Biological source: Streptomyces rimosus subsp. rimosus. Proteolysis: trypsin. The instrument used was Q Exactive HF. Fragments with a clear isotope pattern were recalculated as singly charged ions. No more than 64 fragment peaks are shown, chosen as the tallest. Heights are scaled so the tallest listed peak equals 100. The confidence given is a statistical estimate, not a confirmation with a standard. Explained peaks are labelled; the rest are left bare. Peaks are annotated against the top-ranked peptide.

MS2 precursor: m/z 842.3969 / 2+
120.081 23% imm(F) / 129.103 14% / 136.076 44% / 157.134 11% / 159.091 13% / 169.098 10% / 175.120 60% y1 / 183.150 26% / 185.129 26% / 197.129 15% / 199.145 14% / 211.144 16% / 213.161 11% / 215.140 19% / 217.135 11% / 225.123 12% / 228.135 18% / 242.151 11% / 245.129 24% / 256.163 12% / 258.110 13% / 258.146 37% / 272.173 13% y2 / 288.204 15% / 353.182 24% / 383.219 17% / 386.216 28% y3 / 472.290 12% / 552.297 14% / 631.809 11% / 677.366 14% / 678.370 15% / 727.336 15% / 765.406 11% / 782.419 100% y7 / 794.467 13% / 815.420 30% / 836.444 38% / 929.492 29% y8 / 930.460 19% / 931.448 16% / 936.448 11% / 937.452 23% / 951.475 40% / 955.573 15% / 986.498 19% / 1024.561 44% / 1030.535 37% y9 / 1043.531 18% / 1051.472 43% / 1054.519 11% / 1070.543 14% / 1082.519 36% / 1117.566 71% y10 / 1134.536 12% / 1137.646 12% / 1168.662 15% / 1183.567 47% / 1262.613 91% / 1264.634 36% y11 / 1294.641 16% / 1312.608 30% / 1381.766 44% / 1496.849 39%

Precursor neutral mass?
Applying (m/z − 1.00728) × 2 yields 1682.779 Da.

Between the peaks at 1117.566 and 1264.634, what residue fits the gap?
The peaks are 147.068 apart, matching phenylalanine (F) with residue mass 147.068.

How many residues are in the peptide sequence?
The peptide is 16 residues long.

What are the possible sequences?
GSGSMFSTFPALDNPR
Posterior probability: 99%
Another precursor seems to contribute: ELQETMDANVMVFR (2+), giving y4 552.297, y6 765.406, y7 836.444, y8 951.475, y9 1082.519, y10 1183.567, y11 1312.608